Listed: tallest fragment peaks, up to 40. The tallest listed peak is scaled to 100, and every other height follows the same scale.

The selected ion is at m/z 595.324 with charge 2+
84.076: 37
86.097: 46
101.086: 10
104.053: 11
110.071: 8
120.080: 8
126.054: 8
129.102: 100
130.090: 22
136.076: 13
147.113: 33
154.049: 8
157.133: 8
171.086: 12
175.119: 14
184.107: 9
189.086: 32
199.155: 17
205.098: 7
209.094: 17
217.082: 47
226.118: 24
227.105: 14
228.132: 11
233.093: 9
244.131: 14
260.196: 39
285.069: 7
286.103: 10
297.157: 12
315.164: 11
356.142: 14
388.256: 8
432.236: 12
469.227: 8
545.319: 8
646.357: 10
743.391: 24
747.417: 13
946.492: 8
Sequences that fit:
1) DKAQTTLGDLK - firm, 99%
PTMs: none
Chemical formula: C50H88N14O19
Explained intensity: 45%
Cleavages seen: 7 of 10
Order taken from the database: D1-K2, G8-D9
Explained peaks:
y1 +K	147.113
y2 +L	260.196
y4 +GD	432.236
y5 +L	545.319
y7 +TT	747.417
b2 +DK	244.131
b3 +A	315.164
y1-H2O	129.102
b2-H2O	226.118
b2-NH3	227.105
b3-H2O	297.157
immonium L/I	86.097

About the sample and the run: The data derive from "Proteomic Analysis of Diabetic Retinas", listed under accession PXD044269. This sample is of Mus musculus origin. Recorded for this sample: strain: C57BL/6J; material: retina; extract: global proteome (no glycan enrichment). Digestion: trypsin. The peptides were measured on LTQ Orbitrap Velos.